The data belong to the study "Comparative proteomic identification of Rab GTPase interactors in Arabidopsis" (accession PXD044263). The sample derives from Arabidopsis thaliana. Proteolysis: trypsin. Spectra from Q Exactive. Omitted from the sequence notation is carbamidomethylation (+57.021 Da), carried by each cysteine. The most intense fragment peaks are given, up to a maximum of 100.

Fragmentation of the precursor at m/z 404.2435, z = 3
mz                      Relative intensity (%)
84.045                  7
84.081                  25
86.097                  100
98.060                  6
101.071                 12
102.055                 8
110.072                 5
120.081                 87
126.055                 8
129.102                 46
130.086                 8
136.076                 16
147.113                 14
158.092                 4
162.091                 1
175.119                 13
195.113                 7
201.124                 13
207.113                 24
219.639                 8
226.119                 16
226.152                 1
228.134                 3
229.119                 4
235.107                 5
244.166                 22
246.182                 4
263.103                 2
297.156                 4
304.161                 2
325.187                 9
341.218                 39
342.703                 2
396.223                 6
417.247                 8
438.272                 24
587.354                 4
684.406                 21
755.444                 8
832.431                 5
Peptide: VEVKAPGILER (99%)
Modifications: none
Precursor error: +0.5 ppm
Matched intensity: 45%
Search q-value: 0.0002
Neutral mass: 1209.709 Da
Residues whose order the peaks leave open: V1-E2, V3-K4, G7-I8
Peaks accounted for: 84.045 (imm(E-H2O)); 84.081 (imm(K-NH3)); 86.097 (imm(L/I)); 102.055 (imm(E)); 158.092 (y1-NH3); 175.119 (y1); 201.124 (a2); 219.639 (b4-H2O++); 226.119 (APG internal); 229.119 (b2); 304.161 (y2); 342.703 (y6++); 417.247 (y3); 438.272 (b4-H2O); 587.354 (y5); 684.406 (y6); 755.444 (y7)